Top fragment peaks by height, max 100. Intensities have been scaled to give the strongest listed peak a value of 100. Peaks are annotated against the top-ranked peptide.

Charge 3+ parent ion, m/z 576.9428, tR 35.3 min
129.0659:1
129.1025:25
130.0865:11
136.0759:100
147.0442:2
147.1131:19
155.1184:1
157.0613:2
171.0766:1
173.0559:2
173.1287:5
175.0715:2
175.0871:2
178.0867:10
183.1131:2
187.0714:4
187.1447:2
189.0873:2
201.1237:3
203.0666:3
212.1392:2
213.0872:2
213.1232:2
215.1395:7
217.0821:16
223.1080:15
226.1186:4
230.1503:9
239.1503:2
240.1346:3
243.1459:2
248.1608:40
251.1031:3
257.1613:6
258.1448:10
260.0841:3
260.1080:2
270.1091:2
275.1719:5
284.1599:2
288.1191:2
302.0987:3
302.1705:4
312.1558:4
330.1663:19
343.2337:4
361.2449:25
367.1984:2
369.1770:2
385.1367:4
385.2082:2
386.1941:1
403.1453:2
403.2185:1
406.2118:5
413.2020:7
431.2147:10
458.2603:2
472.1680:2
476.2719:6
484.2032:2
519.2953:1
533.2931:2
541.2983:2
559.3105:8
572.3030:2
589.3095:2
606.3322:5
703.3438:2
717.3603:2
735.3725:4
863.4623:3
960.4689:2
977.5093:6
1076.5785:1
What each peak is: y1 = 147.1131, y2 = 275.1719, y3 = 406.2118, y4 = 519.2953, y5 = 606.3322, y6 = 735.3725, y7 = 863.4623, y8 = 977.5093, y9 = 1076.5785, b2 = 251.1031, y1-18 = 129.1025, y1-17 = 130.0865, y2-18 = 257.1613, y2-17 = 258.1448, y6-18 = 717.3603, a2 = 223.1080, GET-18 internal = 270.1091, GET internal = 288.1191, DGE internal = 302.0987, ETV-18 internal = 312.1558, ETV internal = 330.1663, DGET internal = 403.1453, KESL internal = 458.2603, Imm-Y = 136.0759
Hits:
- YSDGETVNKESLMQK, probability 0.99
Mods: none; Chemical formula: C72H117N19O28S; Share of listed intensity explained: 52%; Cleavages seen: 10 of 14; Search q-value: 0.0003; Neutral mass: 1727.807 Da; Order taken from the database: Y1-S2, D3-T6

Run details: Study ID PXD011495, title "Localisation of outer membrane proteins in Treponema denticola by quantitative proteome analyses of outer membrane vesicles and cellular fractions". Source organism: Treponema denticola ATCC 35405. Sample details: strain: ATCC 35405. The sample was digested using trypsin. Recorded with HCD fragmentation (instrument: Q Exactive).